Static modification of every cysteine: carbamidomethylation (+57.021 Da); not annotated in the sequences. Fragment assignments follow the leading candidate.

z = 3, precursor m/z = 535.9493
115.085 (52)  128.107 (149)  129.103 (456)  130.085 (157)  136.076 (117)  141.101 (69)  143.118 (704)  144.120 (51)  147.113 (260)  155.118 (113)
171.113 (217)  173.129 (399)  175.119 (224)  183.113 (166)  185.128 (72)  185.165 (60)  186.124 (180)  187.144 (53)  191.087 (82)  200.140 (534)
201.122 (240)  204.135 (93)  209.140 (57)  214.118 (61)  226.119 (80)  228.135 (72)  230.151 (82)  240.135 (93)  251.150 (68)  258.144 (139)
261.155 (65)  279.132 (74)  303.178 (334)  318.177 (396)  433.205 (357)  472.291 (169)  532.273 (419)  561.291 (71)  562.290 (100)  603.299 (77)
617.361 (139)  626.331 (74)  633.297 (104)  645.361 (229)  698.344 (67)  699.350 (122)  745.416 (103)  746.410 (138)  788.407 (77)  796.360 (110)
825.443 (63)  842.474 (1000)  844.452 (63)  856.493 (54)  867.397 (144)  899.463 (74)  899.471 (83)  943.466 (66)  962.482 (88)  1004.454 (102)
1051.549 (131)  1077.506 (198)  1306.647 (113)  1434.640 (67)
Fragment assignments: 147.113 -> y1 +K; 204.135 -> y2 +G; 261.155 -> y3 +G; 318.177 -> y4 +G; 433.205 -> y5 +D; 532.273 -> y6 +V; 645.361 -> y7 +I; 746.410 -> y8 +T; 962.482 -> y10 +DT; 1077.506 -> y11 +D; 603.299 -> y12++ +K; 1306.647 -> y13 +T; 201.122 -> b2 +VT; 129.103 -> y1-H2O; 130.085 -> y1-NH3; 186.124 -> y2-H2O; 183.113 -> b2-H2O; 943.466 -> b9-H2O; 173.129 -> a2
Best hit: VTVTKDDTTIVDGGGK [0.99]
Mods: none | Formula: C67H116N18O27 | Precursor mass error: +0.2 ppm | Bond coverage: 13 of 15 | Precursor neutral mass: 1604.826 Da | Order not fixed by the main ion series: V1-T2, D7-T8

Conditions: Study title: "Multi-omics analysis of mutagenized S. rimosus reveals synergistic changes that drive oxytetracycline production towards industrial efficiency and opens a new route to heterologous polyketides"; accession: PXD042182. Taxon: Streptomyces rimosus subsp. rimosus. Peptides were generated by digestion with trypsin. MS instrument: Q Exactive HF. Note that fragments of known charge are reported as if singly charged.